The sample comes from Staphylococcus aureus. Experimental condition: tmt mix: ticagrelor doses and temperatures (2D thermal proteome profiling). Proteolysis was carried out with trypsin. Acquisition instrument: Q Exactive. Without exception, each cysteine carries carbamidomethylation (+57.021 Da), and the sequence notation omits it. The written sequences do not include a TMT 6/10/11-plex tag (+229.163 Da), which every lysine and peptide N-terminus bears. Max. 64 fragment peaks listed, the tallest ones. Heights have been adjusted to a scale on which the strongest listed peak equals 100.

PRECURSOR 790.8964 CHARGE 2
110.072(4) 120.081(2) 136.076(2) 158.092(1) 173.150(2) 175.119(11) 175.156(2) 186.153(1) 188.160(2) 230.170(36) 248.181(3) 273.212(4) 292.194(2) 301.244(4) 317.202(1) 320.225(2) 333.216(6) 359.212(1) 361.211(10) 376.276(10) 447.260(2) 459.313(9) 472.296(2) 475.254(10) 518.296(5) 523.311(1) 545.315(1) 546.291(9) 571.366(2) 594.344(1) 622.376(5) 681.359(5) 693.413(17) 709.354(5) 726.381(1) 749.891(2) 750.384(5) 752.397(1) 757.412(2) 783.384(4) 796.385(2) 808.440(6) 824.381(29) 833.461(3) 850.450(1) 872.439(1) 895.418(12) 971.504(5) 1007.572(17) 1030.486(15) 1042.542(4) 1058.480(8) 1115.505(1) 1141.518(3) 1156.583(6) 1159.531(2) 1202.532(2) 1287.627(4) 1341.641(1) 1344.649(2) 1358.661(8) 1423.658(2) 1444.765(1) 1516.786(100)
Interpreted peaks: 376.276 = y1+, 523.311 = y2+, 757.412 = y4+, 872.439 = y5+, 361.211 = b1+, 475.254 = b2+, 546.291 = b3+, 709.354 = b4+, 824.381 = b5+, 895.418 = b6+, 1058.480 = b7+, 459.313 = y2-CH4SO+, 622.376 = y3-CH4SO+, 693.413 = y4-CH4SO+, 808.440 = y5-CH4SO+, 971.504 = y6-CH4SO+, 1042.542 = y7-CH4SO+, 1156.583 = y8-CH4SO+, 1141.518 = b8-CH4SO+, 333.216 = a1+, 447.260 = a2+, 518.296 = a3+, 681.359 = a4+, 796.385 = a5+, 1030.486 = a7+, 136.076 = imm Y, 230.170 = tag ion
Peptide call: MNAYDAYM[+15.9949]K
Reliability: 0.99
Not ruled out: nothing close
Modified residues: oxidation on M8
Formula: C64[13C]8H111N13[15N]2O20S2
Share of listed intensity explained: 52%
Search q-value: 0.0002
Protein's organism: Staphylococcus aureus
Measured neutral mass: 1579.778 Da
Stretches of unproven order: none